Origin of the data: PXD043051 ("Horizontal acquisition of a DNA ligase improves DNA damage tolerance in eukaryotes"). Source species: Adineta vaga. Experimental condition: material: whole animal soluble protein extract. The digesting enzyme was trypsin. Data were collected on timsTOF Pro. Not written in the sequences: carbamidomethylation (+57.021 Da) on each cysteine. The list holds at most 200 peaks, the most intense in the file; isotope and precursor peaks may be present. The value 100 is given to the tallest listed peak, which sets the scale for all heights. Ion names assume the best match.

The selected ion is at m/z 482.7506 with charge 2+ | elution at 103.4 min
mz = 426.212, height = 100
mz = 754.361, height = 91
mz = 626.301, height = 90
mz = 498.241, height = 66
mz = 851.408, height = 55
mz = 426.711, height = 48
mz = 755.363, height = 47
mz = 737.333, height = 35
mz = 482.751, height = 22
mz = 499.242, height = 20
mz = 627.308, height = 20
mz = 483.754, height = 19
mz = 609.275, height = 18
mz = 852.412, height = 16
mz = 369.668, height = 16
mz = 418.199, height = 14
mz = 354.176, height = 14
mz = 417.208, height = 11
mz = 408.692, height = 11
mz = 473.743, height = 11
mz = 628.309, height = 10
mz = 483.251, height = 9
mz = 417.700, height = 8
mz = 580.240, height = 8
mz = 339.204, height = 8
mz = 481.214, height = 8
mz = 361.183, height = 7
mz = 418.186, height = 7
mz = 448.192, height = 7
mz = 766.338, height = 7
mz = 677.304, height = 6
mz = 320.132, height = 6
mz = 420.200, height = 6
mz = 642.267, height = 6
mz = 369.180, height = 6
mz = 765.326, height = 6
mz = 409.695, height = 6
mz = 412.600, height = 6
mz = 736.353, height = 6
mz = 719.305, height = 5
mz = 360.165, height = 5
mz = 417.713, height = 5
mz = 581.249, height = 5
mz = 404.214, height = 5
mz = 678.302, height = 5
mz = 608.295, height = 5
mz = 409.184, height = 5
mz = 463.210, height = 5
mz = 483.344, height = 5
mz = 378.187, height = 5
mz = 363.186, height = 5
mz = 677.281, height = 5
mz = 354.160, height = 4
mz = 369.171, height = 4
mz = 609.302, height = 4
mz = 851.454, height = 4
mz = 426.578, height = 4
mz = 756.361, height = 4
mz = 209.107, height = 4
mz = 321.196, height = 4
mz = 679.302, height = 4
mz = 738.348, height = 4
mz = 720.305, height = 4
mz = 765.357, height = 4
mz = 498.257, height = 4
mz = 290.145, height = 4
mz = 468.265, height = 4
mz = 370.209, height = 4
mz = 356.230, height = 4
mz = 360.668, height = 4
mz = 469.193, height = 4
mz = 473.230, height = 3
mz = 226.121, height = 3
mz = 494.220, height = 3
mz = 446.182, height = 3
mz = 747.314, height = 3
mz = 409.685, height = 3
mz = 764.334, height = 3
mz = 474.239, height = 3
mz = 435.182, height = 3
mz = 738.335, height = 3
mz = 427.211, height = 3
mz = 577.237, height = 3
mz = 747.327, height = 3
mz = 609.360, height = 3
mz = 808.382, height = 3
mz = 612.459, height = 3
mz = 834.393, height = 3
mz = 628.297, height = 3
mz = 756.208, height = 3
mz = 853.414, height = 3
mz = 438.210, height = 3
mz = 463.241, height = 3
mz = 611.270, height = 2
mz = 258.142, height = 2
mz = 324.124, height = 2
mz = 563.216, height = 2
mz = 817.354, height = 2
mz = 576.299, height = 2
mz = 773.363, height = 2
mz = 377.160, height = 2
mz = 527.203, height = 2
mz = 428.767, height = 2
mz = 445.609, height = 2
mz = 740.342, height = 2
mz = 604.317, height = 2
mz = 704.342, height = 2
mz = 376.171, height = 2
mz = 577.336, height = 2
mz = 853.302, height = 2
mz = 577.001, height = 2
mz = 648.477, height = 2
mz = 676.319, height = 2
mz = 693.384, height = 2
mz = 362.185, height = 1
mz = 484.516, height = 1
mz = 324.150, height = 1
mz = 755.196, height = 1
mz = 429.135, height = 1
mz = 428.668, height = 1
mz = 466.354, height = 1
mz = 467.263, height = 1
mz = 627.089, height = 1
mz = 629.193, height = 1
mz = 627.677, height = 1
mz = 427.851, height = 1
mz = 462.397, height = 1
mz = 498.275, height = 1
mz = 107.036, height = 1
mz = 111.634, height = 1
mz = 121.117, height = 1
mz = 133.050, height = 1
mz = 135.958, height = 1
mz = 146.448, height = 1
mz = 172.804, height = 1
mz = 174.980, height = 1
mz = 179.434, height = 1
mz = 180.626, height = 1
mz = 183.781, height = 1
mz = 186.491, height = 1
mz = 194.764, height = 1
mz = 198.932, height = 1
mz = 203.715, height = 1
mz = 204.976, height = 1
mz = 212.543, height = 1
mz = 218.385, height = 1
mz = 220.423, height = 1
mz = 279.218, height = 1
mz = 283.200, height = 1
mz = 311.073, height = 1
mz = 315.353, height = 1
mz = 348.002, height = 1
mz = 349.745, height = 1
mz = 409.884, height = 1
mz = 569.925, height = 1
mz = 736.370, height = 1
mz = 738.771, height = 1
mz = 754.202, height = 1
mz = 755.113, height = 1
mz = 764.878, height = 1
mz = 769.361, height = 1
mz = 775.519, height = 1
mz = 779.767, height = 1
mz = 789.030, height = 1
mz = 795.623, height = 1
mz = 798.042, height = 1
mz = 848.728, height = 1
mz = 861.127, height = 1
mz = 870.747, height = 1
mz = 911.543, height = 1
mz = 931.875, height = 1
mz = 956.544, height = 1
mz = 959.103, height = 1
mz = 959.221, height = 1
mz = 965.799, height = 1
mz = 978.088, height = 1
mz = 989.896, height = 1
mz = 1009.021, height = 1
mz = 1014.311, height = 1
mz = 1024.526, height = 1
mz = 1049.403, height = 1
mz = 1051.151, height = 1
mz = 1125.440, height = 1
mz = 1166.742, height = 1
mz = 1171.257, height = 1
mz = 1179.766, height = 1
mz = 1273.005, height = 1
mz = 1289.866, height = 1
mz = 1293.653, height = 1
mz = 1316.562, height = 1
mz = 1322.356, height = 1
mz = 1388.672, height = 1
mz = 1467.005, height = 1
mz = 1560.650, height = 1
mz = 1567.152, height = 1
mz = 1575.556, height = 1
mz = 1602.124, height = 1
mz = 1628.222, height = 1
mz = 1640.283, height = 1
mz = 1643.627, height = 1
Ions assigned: 290.145 = y2 +DR, 361.183 = y3 +A, 498.241 = y4 +H, 626.301 = y5 +Q, 754.361 = y6 +Q, 851.408 = y7 +P, 426.212 = y7++, 339.204 = b3 +LPQ, 467.263 = b4 +Q, 604.317 = b5 +H, 608.295 = y5-H2O, 609.275 = y5-NH3, 736.353 = y6-H2O, 737.333 = y6-NH3, 369.171 = y6-NH3++, 834.393 = y7-NH3, 417.208 = y7-H2O++, 417.700 = y7-NH3++, 321.196 = b3-H2O, 773.363 = b7-NH3, 473.743 = parent-H2O++, 482.751 = parent++, 226.121 = int. PQ, 354.176 = int. PQQ, 677.304 = int. PQQHAD, 362.185 = y3 13C, 417.713 = y7-H2O++ 13C, 426.711 = y7++ 13C, 427.211 = y7++ 13C2, 483.251 = parent++ 13C, 499.242 = y4 13C, 627.308 = y5 13C, 628.309 = y5 13C2, 678.302 = int. PQQHAD 13C, 679.302 = int. PQQHAD 13C2, 738.335 = y6-NH3 13C, 755.363 = y6 13C, 756.361 = y6 13C2, 852.412 = y7 13C, 853.414 = y7 13C2
Candidates, best first: {"LPQQHADR": "confident, 99%"}
Modified residues: none
Calculated mass: 963.4886 Da
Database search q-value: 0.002
Observed mass: 963.487 Da
Peptide ends: one end was not made by the enzyme